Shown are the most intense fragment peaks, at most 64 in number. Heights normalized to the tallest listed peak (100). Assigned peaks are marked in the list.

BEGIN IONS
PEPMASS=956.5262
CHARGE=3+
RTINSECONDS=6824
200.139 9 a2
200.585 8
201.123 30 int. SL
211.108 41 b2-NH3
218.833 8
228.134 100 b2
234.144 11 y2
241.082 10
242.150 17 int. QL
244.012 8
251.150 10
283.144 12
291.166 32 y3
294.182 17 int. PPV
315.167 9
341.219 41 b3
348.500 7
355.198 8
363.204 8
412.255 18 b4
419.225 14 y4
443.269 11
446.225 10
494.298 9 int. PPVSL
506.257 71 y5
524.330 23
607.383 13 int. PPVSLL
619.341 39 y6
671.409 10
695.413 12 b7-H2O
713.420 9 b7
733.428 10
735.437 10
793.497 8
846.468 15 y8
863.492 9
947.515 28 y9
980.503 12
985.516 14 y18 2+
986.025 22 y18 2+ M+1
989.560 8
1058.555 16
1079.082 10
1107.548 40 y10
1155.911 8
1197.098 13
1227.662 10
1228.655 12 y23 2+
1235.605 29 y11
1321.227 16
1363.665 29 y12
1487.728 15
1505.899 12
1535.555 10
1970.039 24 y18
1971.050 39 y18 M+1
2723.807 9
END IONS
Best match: VQLATSLGKPPVSLLQQC[Carbamidomethyl]TNILSQGSK
Est. probability: 99%
Monoisotopic mass: 2866.5586 Da | Backbone bonds with an ion: 15 of 26 | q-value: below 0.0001 | Stretches of unproven order: V1-Q2, T5-L7, G8-K9, P10-L15, N20-I21, S26-K27

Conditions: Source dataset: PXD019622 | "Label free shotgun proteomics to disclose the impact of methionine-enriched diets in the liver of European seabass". The sample material stems from Dicentrarchus labrax. Enzymatic digestion was performed using trypsin. The measurements were made on Q Exactive.